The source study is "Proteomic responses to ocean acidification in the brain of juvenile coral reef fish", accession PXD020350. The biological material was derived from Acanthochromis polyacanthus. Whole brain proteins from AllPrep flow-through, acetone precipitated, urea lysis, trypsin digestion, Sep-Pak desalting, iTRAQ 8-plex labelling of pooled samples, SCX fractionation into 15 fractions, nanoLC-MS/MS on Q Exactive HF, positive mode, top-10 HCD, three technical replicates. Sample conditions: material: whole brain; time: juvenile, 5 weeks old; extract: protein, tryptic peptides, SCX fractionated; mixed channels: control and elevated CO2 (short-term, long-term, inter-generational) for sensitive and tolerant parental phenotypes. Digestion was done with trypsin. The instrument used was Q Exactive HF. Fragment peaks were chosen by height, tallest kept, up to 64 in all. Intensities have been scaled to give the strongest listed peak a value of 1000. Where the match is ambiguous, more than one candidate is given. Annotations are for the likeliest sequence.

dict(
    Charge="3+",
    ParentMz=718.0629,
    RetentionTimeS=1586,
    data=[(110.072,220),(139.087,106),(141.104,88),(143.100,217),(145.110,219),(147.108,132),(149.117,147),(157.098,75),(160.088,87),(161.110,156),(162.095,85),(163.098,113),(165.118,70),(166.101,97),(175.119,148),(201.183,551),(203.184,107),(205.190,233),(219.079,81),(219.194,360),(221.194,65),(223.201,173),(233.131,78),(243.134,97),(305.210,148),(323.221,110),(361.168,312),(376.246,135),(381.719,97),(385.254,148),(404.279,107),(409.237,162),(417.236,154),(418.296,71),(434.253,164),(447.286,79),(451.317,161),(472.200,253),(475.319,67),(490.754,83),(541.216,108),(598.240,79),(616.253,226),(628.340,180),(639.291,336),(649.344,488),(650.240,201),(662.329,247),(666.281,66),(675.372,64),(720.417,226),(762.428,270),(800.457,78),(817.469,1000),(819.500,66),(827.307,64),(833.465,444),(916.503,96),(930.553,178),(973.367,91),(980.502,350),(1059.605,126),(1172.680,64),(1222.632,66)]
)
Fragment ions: imm. H (110.072), y1 (175.119), tag ion (305.210), b1 (376.246), y3 (385.254), y7++ (409.237), b2 (447.286), b4 (649.344), y6 (720.417), b5 (762.428), y7 (817.469), b6 (833.465), b7-CH4SO (916.503), y8 (930.553), b7 (980.502), y9 (1059.605), y10 (1172.680), b9 (1222.632)
ID: [iTRAQ8plex]-AASDIAM[Oxidation]IELPPTHPIR
Chance of being right: 99%
Mods: an iTRAQ 8-plex tag on the N-terminus and oxidation on M7; Intensity explained: 39%; Backbone bonds with an ion: 12 of 16; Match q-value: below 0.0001; Precursor neutral mass: 2151.167 Da